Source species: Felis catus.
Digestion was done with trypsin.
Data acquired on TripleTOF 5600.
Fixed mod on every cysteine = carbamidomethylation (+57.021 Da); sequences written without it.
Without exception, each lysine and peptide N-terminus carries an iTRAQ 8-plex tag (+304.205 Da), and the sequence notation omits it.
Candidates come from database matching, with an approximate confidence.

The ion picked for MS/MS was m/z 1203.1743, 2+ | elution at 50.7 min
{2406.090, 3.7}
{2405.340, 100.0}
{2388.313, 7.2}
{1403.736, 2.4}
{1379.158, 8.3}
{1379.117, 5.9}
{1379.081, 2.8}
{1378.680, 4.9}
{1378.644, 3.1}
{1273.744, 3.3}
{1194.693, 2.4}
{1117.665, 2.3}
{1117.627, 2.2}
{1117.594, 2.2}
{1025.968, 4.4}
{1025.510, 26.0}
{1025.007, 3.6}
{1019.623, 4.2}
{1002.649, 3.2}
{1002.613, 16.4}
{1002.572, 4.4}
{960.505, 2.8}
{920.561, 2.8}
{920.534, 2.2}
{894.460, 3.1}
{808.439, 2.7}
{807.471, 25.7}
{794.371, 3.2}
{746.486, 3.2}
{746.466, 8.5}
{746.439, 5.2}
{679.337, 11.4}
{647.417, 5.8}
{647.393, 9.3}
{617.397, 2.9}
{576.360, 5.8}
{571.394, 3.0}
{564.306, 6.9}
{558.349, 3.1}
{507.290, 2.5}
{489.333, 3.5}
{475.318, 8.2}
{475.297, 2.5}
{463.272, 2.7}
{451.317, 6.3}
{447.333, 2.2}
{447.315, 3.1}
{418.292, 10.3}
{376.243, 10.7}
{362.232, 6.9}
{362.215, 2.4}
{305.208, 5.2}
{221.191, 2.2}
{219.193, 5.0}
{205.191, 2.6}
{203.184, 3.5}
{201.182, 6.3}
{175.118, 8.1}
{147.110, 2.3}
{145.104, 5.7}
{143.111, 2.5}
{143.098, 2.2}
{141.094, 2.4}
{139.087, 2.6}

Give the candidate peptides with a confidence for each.
GLTAVSNNAGVDNFGLGLLLR
Confidence: confident

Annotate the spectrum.
175.12 = y(1), 305.21 = cleaved tag, 362.23 = b(1), 447.32 = a(2), 475.32 = b(2), 558.35 = b(3)-H2O, 571.39 = y(5), 576.36 = b(3), 647.39 = b(4), 746.47 = b(5), 1002.61 = y(9), 1117.63 = y(10), 1273.74 = y(12), 1403.74 = b(12), 2405.34 = parent

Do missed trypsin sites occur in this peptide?
There are none.

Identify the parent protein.
Succinyl-CoA:3-ketoacid-coenzyme A transferase (OXCT1, A0ABI7Z1F6), residues 84 to 104.

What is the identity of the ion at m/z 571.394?
m/z 571.394 is due to y(5), that is, the last 5 residues (GLLLR), charge 1+.

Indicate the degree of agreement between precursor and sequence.
Taking 1203.1763 as the calculated m/z, the error equals -1.7 ppm.